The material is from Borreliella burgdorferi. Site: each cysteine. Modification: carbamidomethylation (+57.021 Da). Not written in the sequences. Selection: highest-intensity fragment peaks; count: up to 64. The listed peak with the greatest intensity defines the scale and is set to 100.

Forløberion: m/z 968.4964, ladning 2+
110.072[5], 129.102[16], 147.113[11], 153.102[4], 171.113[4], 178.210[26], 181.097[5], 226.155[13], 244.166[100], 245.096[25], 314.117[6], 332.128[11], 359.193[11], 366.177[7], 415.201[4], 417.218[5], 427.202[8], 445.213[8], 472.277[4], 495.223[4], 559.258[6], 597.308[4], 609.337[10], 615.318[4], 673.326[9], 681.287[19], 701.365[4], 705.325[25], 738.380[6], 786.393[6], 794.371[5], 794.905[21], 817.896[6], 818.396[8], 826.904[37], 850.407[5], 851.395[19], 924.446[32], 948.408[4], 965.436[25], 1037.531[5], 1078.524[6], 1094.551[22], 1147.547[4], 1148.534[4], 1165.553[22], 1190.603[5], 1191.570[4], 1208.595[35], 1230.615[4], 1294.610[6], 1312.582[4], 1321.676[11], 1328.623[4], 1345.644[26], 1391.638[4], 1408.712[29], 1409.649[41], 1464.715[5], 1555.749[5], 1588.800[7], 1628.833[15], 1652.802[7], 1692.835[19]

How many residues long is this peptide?
Number of residues: 18.

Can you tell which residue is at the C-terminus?
K = lysine.

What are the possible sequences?
1. IGLPM(+15.99)SINGIGEEHIDPK - 0.99

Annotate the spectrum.
- 244.166: y2
- 826.904: y15^2+
- 1208.595: y11
- 924.446: y8
- 1408.712: y13
- 245.096: internal PM(+15.99)
- 1094.551: y10
- 794.905: y15-CH4SO^2+
- 1692.835: b16
- 129.102: y1-H2O
- 1628.833: b16-CH4SO
- 226.155: y2-H2O
- 147.113: y1
- 332.128: internal PM(+15.99)S
- 359.193: y3
- 1321.676: y12
- 609.337: y5
- 818.396: y15-NH3^2+
- 445.213: internal LPM(+15.99)S
- 366.177: internal HID
- 1652.802: y15
- 1588.800: y15-CH4SO
- 738.380: y6
- 559.258: internal PM(+15.99)SIN
- 817.896: y15-H2O^2+
- 314.117: internal PM(+15.99)S-H2O
- 1464.715: b14
- 1037.531: y9
- 1555.749: y14
- 110.072: Imm-H
- 171.113: b2
- 472.277: y4
- 415.201: internal GLPM(+15.99)
- 153.102: b2-H2O
- 597.308: b6-H2O
- 1191.570: y11-NH3
- 615.318: b6
- 495.223: internal EHID

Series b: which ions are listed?
b2, b6, b14 and b16.

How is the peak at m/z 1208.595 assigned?
The signal at m/z 1208.595 corresponds to y11, namely the last 11 residues (NGIGEEHIDPK), charge 1+.

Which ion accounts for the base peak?
m/z 244.166 = y2; the last 2 residues (PK), charge 1+.